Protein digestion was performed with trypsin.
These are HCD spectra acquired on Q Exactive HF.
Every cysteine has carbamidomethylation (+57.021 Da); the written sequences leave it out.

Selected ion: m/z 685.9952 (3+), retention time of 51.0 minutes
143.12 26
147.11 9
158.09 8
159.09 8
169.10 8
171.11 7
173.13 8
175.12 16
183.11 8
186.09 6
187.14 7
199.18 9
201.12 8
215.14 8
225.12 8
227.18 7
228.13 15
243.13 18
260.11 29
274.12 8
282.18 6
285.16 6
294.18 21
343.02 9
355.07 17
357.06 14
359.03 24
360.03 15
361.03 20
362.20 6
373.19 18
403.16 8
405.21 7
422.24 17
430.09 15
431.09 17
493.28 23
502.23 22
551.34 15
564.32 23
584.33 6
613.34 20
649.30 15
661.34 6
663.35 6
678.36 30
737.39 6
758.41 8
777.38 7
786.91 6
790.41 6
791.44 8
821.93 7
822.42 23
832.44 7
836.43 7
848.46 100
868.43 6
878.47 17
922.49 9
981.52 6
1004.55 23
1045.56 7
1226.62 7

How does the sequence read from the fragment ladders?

At charge 3+, a precursor m/z of 685.9952 gives a neutral mass of 2054.964 Da.

Starting from water plus a proton (19.018), the y series reads from the C-terminus:
y1 147.11: +128.09 = K
y2 294.18: +147.07 = F
y3 422.24: +128.06 = Q
y4 493.28: +71.04 = A
y5 564.32: +71.04 = A
y6 678.36: +114.04 = N
y7 791.44: +113.08 = L/I
y8 848.46: +57.02 = G
y? 1004.55: +156.09 = possibly R, or G + V
MH+ minus the last y ion: 1051.42 = residues left unassigned

The b series goes from the N-terminus, and its starting value is a proton (1.007):
b2 260.11: +259.10 = possibly C(+57.02) + V, or M + Q
b3 373.19: +113.08 = L/I
b4 502.23: +129.04 = E
b5 649.30: +147.07 = F
b6 777.38: +128.08 = Q

Joining the ladders at b 777.38 and y 1004.55: 275.05 = possibly C(+57.02) + D

The steps fix [259.10 Da]LEFQ[275.05 Da][156.09 Da]GLNAAQFK, where a mass stands for residues that they leave open. Mass does not tell L from I, so L stands for either.

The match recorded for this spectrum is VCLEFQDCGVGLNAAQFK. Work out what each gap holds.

VC[+57.0215] weighs 259.099, for the gap of 259.10.
DC[+57.0215] weighs 275.058, for the gap of 275.05.
GV weighs 156.090, for the gap of 156.09.
Total: 2054.955 Da calculated, 2054.964 Da from the precursor.

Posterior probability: 0.99
Fragment matches: 147.11 (y1), 294.18 (y2), 422.24 (y3), 493.28 (y4), 564.32 (y5), 678.36 (y6), 791.44 (y7), 848.46 (y8), 1004.55 (y10), 260.11 (b2), 373.19 (b3), 502.23 (b4), 649.30 (b5), 777.38 (b6), 405.21 (y3-NH3), 661.34 (y6-NH3), 143.12 (int(GL-CO)), 158.09 (int(NA-CO)), 171.11 (int(GL)), 186.09 (int(NA)), 215.14 (int(LE-CO)), 225.12 (int(LE-H2O)), 228.13 (int(LN)), 243.13 (int(LE)), 274.12 (int(CL)), 285.16 (int(GLN)), 403.16 (int(CLE))